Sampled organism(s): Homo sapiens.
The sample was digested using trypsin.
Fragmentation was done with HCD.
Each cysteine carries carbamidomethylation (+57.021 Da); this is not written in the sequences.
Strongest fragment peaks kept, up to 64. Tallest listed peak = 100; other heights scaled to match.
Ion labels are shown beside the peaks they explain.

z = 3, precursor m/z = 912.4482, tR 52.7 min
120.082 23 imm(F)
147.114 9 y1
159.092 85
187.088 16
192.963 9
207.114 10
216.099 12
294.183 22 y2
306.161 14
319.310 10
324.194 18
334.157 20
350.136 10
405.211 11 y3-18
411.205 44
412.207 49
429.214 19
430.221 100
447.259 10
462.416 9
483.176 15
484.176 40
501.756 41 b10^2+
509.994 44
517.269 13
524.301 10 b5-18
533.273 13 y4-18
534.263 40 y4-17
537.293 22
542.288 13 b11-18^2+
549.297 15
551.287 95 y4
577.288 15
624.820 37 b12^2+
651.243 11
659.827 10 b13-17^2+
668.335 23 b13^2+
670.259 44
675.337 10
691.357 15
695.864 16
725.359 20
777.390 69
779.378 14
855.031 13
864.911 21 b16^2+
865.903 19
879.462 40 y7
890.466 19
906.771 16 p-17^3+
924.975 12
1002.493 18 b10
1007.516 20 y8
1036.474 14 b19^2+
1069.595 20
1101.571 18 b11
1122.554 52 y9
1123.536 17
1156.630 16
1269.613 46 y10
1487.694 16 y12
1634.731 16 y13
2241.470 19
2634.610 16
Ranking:
1. KRAEGTASSNVFSMFDQSQIQEFK (prob. 99%)
Modifications: none
Elemental formula: C118H183N33O40S
Source protein: Myosin regulatory light chain 10 (MYL10, Q9BUA6)
Location: 33-56
Protein's organism: Homo sapiens
Order not shown by the fragments: K1-N10, S18-Q19, Q21-E22